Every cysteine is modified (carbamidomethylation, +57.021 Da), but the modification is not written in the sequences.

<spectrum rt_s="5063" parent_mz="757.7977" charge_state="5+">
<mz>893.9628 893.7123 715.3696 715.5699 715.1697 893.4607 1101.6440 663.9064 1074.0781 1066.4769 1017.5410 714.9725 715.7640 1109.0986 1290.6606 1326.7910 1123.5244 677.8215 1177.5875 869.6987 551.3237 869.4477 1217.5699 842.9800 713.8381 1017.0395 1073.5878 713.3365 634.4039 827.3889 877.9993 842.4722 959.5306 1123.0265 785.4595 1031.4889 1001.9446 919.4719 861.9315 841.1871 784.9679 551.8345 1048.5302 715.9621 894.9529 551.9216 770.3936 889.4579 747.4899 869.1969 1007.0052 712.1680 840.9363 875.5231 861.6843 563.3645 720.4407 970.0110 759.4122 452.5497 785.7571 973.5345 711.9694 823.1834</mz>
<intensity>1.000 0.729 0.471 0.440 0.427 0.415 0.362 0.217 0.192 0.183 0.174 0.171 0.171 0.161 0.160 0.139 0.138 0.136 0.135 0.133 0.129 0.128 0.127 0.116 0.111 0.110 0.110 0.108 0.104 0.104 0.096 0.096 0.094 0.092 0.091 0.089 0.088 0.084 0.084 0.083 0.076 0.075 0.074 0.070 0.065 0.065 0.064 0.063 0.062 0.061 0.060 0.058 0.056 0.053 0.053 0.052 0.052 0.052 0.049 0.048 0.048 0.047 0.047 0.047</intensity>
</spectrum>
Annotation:
- y4, 563.36
- y5, 634.40
- y6, 747.49
- y9, 1101.64
- y9++, 551.32
- y11, 1326.79
- y11++, 663.91
- y12++, 720.44
- y13++, 784.97
- y14++, 842.47
- y15++, 878.00
- y16++, 959.53
- y17++, 1017.04
- y18++, 1073.59
- y19++, 1109.10
- y31^5, 714.97
- y31^5 iso1, 715.17
- y31^5 iso2, 715.37
- y31^5 iso3, 715.57
- y14++ iso1, 842.98
- y17++ iso1, 1017.54
Interpretation: LTPNAGSDRSFVWHALDYADELPKPEQLAIRFK (0.90)
PTMs: none; Calculated monoisotopic mass: 3783.9373 Da; Precursor error: +3.9 ppm; Cleavages seen: 14 of 32; Measured neutral mass: 3783.952 Da

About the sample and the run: The origin of the sample is Homo sapiens. Conditions of this sample: strain: U2OS; treatment: untreated; time: 0 h; extract: His10-SUMO-2 conjugate purification (denaturing). Enzyme used for proteolysis: trypsin. Acquired with HCD fragmentation.